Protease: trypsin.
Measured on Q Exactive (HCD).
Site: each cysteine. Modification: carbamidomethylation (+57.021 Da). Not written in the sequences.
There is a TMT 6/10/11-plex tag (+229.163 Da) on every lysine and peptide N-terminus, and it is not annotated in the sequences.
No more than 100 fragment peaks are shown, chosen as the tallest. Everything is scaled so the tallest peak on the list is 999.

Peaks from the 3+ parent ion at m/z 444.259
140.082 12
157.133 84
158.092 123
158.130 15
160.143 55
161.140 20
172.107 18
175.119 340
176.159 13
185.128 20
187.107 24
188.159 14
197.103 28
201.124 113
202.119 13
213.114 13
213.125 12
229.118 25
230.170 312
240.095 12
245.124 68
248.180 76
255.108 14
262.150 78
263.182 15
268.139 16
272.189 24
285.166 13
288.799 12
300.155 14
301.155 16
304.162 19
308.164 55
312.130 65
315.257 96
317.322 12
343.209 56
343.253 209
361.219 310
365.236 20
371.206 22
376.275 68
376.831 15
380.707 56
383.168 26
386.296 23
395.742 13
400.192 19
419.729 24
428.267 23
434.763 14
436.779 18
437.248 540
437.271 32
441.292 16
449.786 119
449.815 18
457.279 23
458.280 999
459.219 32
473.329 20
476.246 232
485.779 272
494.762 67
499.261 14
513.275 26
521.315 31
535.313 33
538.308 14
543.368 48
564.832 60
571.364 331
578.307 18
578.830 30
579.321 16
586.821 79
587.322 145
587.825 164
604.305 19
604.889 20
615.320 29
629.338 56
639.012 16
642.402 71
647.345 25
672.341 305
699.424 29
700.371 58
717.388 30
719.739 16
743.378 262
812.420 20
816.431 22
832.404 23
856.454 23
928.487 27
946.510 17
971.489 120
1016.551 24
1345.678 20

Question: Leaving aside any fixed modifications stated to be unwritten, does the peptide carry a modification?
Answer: None to report.

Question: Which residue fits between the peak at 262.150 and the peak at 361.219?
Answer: The gap comes to 99.069. The residue that fits is valine (V), residue mass 99.068.

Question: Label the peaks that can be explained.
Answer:
458.280,b2
437.248,y8(2+)
175.119,y1
571.364,b3
230.170,cleaved tag
361.219,y3
672.341,y6-NH3
485.779,b7(2+)
743.378,y7-NH3
476.246,y4
343.253,b1
158.092,y1-NH3
971.489,y9-NH3
201.124,internal DI-CO
315.257,a1
157.133,internal IA-CO
262.150,y2
642.402,b4
245.124,y2-NH3
494.762,y9(2+)
380.707,y7(2+)
343.209,y3-H2O
308.164,y5-NH3(2+)
543.368,a3
535.313,b8(2+)
459.219,y4-NH3
578.830,b9(2+)
615.320,y5-NH3
699.424,b5
229.118,internal DI
187.107,internal VS
856.454,y8-NH3
428.267,b6(2+)
371.206,internal RDV
185.128,internal IA
400.192,internal AGRD
172.107,y3-H2O(2+)
300.155,internal DIA
285.166,internal AGR

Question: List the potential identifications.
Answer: IDIAGRDVSR
Estimated probability: 0.99